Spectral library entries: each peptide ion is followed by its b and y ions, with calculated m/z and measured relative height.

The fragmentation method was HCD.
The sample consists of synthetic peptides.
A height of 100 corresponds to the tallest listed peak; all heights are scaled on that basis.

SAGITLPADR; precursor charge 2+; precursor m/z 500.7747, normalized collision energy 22
(159.076,12) b2
(175.119,1) y1
(216.098,17) b3
(329.182,28) b4
(336.687,2) y6^2
(393.229,2) y7^2
(421.740,5) y8^2
(430.230,9) b5
(458.236,49) y4
(543.314,8) b6
(571.320,20) y5
(672.367,100) y6
(785.452,4) y7
(842.473,23) y8

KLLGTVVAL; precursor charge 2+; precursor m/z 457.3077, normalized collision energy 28
(132.102,74) y1
(203.139,77) y2
(242.186,2) b2
(302.207,4) y3
(306.708,2) b6^2
(355.270,6) b3
(356.242,5) b7^2
(412.292,2) b4
(502.324,2) y5
(513.340,10) b5
(612.408,80) b6
(711.476,100) b7
(782.513,58) b8

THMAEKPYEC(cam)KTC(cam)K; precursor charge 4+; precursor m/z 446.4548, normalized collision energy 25
(147.113,2) y1
(221.099,2) b4^2
(239.114,36) b2
(268.647,1) y4^2
(307.143,3) y2
(348.662,29) y5^2
(349.668,5) b6^2
(362.497,41) y8^3
(363.167,8) b9^3
(370.154,13) b3
(398.195,2) b7^2
(405.195,4) y9^3
(408.191,16) y3
(413.183,2) y6^2
(441.191,13) b4
(448.209,1) y10^3
(471.888,8) y11^3
(479.726,2) b8^2
(494.715,11) y7^2
(515.568,54) y12^3
(536.286,4) y4
(543.241,100) y8^2
(544.247,31) b9^2
(546.235,3) b13^3
(561.255,21) y13^3
(570.234,27) b5
(607.289,6) y9^2
(624.263,2) b10^2
(671.810,5) y10^2
(696.317,4) y5
(698.329,6) b6
(707.329,12) y11^2
(825.359,5) y6
(988.423,3) y7
(1085.475,2) y8